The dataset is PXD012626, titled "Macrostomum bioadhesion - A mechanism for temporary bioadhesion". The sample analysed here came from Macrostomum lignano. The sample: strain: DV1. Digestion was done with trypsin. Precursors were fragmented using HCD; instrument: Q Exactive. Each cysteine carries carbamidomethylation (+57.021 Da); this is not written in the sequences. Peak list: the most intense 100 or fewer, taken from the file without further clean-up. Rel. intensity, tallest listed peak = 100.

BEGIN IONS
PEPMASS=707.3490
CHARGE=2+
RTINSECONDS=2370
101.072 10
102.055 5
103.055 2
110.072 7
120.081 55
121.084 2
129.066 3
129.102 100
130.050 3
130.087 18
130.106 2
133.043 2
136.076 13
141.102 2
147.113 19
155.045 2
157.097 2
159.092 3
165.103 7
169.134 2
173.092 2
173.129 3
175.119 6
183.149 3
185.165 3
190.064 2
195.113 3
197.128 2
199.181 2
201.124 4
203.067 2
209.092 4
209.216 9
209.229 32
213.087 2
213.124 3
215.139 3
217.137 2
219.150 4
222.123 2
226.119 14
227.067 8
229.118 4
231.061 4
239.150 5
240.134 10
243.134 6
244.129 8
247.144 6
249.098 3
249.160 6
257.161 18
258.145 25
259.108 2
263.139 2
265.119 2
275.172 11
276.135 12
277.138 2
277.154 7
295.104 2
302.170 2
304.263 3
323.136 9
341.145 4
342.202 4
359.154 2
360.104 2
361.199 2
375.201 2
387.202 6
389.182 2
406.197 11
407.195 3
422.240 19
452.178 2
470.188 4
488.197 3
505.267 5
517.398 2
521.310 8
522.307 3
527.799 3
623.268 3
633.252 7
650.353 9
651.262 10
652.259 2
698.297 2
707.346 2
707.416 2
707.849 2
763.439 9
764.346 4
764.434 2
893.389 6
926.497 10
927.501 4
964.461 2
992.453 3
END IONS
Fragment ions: immonium Q (101.072), a1 (102.055), immonium F (120.081), immonium F isotope (121.084), y1-H2O (129.102), b1 (130.050), y1-NH3 (130.087), y1-H2O isotope (130.106), immonium Y (136.076), y1 (147.113), b2-H2O (227.067), y2-H2O (257.161), y2-NH3 (258.145), y2 (275.172), int IEV (342.202), int DDK (359.154), b3 (360.104), int VFQ (375.201), int YIE (406.197), int DKY (407.195), y3 (422.240), b4-H2O (470.188), b4 (488.197), int YIEV (505.267), y4 (521.310), y8++ (527.799), a5 (623.268), b5-H2O (633.252), y5 (650.353), b5 (651.262), prec++ (707.346), prec++ isotope (707.849), y6 (763.439), b6 (764.346), b7 (893.389), y7 (926.497), y7 isotope (927.501), a8 (964.461), b8 (992.453)
Possible sequences:
- [+42.0106]-SDDKYIEVFQK [0.99]
Mods: acetylation on the N-terminus | Theoretical neutral mass: 1412.6824 Da | Error: +0.8 ppm | Cleavages seen: 9 of 10 | Observed mass: 1412.683 Da | Order not shown by the fragments: none